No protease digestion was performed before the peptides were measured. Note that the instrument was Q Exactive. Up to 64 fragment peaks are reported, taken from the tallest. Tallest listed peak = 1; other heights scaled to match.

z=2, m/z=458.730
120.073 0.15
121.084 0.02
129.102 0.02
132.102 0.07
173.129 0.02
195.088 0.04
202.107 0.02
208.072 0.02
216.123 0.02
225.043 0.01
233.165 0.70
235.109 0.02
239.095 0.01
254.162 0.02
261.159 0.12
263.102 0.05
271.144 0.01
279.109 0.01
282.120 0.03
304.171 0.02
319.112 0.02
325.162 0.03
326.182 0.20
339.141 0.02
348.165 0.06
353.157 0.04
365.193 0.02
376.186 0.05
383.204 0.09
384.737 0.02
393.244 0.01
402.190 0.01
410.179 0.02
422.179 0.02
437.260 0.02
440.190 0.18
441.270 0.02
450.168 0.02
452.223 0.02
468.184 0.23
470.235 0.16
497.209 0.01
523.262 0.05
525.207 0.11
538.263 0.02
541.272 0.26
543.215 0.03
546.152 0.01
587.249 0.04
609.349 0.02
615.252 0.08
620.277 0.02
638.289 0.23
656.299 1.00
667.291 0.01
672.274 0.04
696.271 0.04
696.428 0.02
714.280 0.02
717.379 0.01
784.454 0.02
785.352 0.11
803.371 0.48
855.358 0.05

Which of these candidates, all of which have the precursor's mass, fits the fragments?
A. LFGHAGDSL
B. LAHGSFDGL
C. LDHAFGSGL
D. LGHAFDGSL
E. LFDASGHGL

(E)
Counting the matched b and y ions gives 6 for A, 4 for B, 4 for C, 4 for D and 11 for E.

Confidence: 99%
Assignments:
| m/z | ion |
|---|---|
| 132.10 | y1 |
| 195.09 | int(GH) |
| 233.17 | a2 |
| 235.11 | int(FD-CO) |
| 261.16 | b2 |
| 263.10 | int(FD) |
| 282.12 | int(SGH) |
| 326.18 | y3 |
| 339.14 | int(SGHG) |
| 353.16 | int(ASGH) |
| 365.19 | y4-H2O |
| 376.19 | b3 |
| 383.20 | y4 |
| 402.19 | y8 2+ |
| 452.22 | y5-H2O |
| 470.24 | y5 |
| 523.26 | y6-H2O |
| 541.27 | y6 |
| 638.29 | y7-H2O |
| 656.30 | y7 |
| 785.35 | b8 |
| 803.37 | y8 |